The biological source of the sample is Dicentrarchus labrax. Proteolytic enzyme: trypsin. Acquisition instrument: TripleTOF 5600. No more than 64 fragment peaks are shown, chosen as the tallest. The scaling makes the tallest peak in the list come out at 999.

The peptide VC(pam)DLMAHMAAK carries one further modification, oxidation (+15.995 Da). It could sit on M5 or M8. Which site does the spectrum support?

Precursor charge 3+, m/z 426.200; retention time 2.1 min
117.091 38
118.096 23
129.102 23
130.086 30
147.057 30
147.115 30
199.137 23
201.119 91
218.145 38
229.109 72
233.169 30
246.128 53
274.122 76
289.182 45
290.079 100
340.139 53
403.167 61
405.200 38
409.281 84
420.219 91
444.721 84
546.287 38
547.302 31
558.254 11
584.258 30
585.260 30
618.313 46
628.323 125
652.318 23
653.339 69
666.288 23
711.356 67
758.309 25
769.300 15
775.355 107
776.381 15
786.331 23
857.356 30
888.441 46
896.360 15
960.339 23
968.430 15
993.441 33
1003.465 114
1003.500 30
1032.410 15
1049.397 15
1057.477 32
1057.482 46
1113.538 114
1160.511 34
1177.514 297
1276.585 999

y6 at 628.323 and b7 at 857.356 can be explained by M5 but not by M8. M5 is the site: VC(pam)DLM(ox)AHMAAK.

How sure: very high
Peak assignments: parent (1276.585) | y10 (1177.514) | y6 (628.323) | y9 (1003.465) | y7 (775.355) | y8(2+) (444.721) | b2 (274.122) | y7-CH4SO (711.356) | a2 (246.128) | y8 (888.441) | y3 (289.182) | y10-NH3 (1160.511) | y1-NH3 (130.086) | y1 (147.115) | b7 (857.356) | y1-H2O (129.102)